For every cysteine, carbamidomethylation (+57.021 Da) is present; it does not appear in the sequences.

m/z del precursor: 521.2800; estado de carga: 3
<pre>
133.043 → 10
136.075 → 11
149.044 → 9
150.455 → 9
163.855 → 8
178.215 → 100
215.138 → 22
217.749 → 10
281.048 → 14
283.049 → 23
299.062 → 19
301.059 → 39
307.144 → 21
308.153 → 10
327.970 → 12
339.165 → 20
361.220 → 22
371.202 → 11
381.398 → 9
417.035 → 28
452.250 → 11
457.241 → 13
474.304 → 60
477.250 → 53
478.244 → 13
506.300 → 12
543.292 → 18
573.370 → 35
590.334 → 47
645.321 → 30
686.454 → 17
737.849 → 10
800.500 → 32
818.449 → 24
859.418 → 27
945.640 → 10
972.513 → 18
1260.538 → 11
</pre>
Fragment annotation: y2+ +CK at 307.144, y4+ +GI at 477.250, y5+ +I at 590.334, y7+ +DI at 818.449, b5+ at 645.321, b7+ +VD at 859.418, b9++ +II at 543.292, b8-NH3++ at 478.244, imm C(cam) at 133.043
Best candidate: SK[+114.0429]DSLVDIIGICK [0.99]
Mods: a diglycine remnant of ubiquitin on K2
Mass error: +0.0 ppm
Share of listed intensity explained: 29%
Bonds covered: 6 of 12
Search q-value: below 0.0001
Organism: Homo sapiens
Precursor neutral mass: 1560.818 Da
Order not shown by the fragments: S1-L5, G10-I11, C12-K13

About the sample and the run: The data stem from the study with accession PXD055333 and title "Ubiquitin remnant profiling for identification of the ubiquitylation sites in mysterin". This sample is of Homo sapiens origin. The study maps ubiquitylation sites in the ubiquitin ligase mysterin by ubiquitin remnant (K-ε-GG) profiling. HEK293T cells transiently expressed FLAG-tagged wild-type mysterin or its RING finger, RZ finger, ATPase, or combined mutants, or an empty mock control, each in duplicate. Sample details: strain: HEK293T; material: cells; genotype: mysterin RING finger and ATPase mutant (H4014N/K2426A/K2775A) overexpression; extract: K-ε-GG ubiquitin remnant peptide enrichment. Proteins were subjected to digestion with trypsin. Acquired on Orbitrap Fusion Lumos with HCD.